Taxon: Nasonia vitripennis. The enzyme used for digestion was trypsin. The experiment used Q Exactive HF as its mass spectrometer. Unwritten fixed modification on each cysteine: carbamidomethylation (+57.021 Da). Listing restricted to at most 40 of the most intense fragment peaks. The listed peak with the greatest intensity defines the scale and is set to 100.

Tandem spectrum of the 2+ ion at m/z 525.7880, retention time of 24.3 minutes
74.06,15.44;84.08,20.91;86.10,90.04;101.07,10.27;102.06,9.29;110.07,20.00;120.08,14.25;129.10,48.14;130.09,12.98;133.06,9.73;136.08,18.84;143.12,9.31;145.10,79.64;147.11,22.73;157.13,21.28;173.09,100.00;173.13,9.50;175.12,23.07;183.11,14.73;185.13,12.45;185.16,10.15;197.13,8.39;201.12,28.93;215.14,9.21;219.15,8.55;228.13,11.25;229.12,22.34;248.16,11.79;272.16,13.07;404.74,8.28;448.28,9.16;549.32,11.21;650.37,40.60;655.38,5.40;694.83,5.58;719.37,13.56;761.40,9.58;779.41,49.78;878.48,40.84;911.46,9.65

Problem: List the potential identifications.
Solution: TAVETTSLTK (very strong)

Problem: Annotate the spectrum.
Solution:
y1	147.11
y2	248.16
y4	448.28
y5	549.32
y6	650.37
y7	779.41
y8	878.48
b2	173.09
b3	272.16
y1-18	129.10
y1-17	130.09
y7-18	761.40
a1	74.06
a2	145.10
internal SL-28	173.13
internal SL-18	183.11
internal LT-18	197.13
internal SL	201.12
internal LT	215.14
internal VE	229.12
Imm-K-17	84.08
Imm-L/I	86.10
Imm-E	102.06

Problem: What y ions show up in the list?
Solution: y1, y2, y4, y5, y6, y7 and y8.

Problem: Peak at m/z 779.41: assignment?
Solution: The m/z 779.41 peak is y7, meaning the last 7 residues (ETTSLTK), charge 1+.

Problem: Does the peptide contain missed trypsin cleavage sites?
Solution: Count: 0.